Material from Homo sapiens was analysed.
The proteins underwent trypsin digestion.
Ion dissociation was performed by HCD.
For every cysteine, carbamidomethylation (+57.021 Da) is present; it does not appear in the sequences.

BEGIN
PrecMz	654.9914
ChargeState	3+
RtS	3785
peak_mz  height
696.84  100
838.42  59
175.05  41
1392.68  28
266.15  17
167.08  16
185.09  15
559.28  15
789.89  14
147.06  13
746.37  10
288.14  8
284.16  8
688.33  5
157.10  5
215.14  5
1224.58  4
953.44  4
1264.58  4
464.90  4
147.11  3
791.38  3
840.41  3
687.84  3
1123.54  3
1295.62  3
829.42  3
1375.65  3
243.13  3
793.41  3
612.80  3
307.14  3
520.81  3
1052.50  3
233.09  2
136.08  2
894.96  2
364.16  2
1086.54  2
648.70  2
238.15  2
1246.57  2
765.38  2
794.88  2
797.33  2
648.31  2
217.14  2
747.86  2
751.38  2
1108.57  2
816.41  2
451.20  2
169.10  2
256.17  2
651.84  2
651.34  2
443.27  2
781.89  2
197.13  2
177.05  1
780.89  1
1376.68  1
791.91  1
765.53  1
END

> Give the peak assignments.
696.84 -> y13++, 838.42 -> y16++, 175.05 -> b1, 1392.68 -> y13, 266.15 -> internal-PSV-H2O, 167.08 -> internal-PS-H2O, 185.09 -> internal-PS, 559.28 -> y16+++, 789.89 -> y15++, 147.06 -> a1, 746.37 -> y14++, 288.14 -> b2, 284.16 -> internal-PSV, 688.33 -> y13-NH3++, 157.10 -> internal-PS-CO, 1224.58 -> y11, 953.44 -> y8, 147.11 -> y1, 687.84 -> y13-H2O++, 1123.54 -> y10, 1295.62 -> y12, 829.42 -> y16-H2O++, 1375.65 -> y13-NH3, 612.80 -> y11++, 307.14 -> y2, 1052.50 -> y9, 894.96 -> y17++, 364.16 -> y3, 797.33 -> y7, 648.31 -> y12++, 451.20 -> y4, 169.10 -> internal-PA, 197.13 -> internal-VP

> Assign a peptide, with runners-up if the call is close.
[+43.0058]-MLPSVPATAVRVSCSGCK
Chance of being right: 99%